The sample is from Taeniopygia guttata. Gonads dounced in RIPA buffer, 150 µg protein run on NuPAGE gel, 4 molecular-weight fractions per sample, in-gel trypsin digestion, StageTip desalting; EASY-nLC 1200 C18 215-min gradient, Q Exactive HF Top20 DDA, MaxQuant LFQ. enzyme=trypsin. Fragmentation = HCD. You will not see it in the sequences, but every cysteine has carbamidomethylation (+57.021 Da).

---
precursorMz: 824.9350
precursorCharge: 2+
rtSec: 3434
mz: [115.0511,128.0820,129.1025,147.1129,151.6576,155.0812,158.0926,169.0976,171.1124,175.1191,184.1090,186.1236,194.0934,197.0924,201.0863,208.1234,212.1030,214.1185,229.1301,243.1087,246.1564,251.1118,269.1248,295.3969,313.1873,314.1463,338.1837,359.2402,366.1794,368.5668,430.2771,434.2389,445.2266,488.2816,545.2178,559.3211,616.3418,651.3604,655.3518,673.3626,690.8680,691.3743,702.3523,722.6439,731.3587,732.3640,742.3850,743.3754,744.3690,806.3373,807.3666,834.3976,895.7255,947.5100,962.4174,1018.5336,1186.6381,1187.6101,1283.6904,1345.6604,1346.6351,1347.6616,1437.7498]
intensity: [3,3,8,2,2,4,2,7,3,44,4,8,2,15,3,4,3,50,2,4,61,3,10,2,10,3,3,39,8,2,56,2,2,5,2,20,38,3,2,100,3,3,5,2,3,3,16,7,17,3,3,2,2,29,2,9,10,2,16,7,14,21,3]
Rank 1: GGPGPPPAAPGAAPGPAGPR (confidence 90%)
PTMs: none
Elemental formula: C73H113N23O21
Monoisotopic mass: 1647.8481 Da
Backbone bonds with an ion: 9 of 19
Protein's organism: Taeniopygia guttata
Precursor neutral mass: 1647.855 Da
Residues whose order the peaks leave open: P7-A8, P10-A13, P14-P19
Interpreted peaks:
175.1191 y1
651.3604 y7
947.5100 y11
1018.5336 y12
1186.6381 y14
1283.6904 y15
690.8680 y16^2
1437.7498 y17
115.0511 b2
212.1030 b3
269.1248 b4
366.1794 b5
702.3523 b9
158.0926 y1-NH3
194.0934 b3-H2O
251.1118 b4-H2O
445.2266 b6-H2O
184.1090 a3
338.1837 a5
434.2389 int PPPAA
691.3743 y16^2+i